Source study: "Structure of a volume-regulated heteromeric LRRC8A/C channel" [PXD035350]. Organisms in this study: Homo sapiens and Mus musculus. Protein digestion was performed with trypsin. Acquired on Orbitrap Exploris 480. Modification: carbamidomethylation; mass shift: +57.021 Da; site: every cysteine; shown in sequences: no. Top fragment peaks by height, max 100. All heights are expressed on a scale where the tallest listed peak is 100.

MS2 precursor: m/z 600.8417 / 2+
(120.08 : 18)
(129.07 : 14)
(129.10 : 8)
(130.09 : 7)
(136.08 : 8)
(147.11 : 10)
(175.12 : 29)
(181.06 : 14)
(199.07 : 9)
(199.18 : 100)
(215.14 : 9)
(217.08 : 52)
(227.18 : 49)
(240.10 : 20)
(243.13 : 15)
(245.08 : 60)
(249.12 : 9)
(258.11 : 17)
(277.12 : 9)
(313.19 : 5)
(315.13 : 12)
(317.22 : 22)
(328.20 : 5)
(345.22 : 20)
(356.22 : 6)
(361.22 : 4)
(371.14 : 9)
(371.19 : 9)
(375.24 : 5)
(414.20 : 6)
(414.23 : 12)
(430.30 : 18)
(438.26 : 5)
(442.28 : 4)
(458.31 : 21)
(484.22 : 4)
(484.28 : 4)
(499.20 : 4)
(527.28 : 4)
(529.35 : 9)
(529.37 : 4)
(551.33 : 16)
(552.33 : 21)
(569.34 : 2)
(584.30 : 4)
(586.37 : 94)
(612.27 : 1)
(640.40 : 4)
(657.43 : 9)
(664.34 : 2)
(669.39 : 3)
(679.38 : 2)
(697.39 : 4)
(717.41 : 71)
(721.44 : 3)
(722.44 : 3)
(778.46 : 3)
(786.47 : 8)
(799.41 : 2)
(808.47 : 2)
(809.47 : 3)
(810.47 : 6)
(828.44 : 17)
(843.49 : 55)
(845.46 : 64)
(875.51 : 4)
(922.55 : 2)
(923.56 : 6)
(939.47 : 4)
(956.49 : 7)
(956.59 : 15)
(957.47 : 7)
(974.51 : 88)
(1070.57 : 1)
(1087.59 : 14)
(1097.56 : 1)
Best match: LLEQMGALAVR
Probability: 0.99
Chemical formula: C52H93N15O15S | Monoisotopic mass: 1199.6696 Da | Mass error: -0.7 ppm | Matched intensity: 57% | Taxon: Homo sapiens | Observed mass: 1199.669 Da
Peak labels:
m/z 129.07: internal GA
m/z 175.12: y1
m/z 199.18: a2
m/z 215.14: internal LE-CO
m/z 227.18: b2
m/z 240.10: internal EQ-H2O
m/z 243.13: internal LE
m/z 258.11: internal EQ
m/z 313.19: internal GALA
m/z 328.20: y3-NH3
m/z 345.22: y3
m/z 356.22: b3
m/z 371.19: internal LEQ
m/z 458.31: y4
m/z 484.28: b4
m/z 529.35: y5
m/z 569.34: y6-NH3
m/z 586.37: y6
m/z 717.41: y7
m/z 828.44: y8-NH3
m/z 845.46: y8
m/z 974.51: y9
m/z 1070.57: y10-NH3
m/z 1087.59: y10
Probably co-isolated: DELGEQVLGLK/2 at m/z 600.83, with y1 147.11, b2 245.08, y3 317.22, y4 430.30, y5 529.37, y6 657.43, y7 786.47, y8 843.49